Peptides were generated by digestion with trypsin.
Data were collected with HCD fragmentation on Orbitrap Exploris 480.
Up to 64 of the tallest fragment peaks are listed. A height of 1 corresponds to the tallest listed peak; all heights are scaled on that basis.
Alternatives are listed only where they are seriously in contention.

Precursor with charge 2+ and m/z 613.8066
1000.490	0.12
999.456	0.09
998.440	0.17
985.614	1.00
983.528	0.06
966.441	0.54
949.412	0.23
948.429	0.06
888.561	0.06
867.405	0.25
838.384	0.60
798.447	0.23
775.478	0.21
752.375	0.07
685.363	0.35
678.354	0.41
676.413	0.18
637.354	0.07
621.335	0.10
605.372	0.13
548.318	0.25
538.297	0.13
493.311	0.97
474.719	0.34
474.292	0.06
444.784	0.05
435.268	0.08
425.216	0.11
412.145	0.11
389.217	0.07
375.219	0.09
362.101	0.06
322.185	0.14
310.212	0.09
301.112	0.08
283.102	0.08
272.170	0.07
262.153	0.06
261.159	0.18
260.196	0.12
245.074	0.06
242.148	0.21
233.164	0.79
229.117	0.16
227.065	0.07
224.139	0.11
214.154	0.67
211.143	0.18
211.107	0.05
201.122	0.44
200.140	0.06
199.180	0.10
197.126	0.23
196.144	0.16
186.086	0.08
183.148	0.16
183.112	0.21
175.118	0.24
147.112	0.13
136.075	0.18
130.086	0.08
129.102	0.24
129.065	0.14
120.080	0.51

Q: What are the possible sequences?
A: FIQC[Carbamidomethyl]GGEIFR
Confidence: probable, 90%
Other contenders: n/a

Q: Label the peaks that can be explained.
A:
mz,ion
120.08,Imm-F
175.12,y1
233.16,a2
261.16,b2
322.19,y2
389.22,b3
435.27,y3
474.72,y8-H2O²⁺
621.34,y5
678.35,y6
838.38,y7
948.43,y8-H2O
949.41,y8-NH3
966.44,y8

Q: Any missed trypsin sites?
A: No.

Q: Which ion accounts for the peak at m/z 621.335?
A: The identity of the m/z 621.335 peak is y5: the last 5 residues (GEIFR), charge 1+.

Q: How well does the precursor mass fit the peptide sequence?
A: m/z calculated: 613.8030. Resulting error: +5.9 ppm.

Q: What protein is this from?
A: E3 ubiquitin-protein ligase listerin (Y54E10A.11, Q65XX2), residues 935 to 944.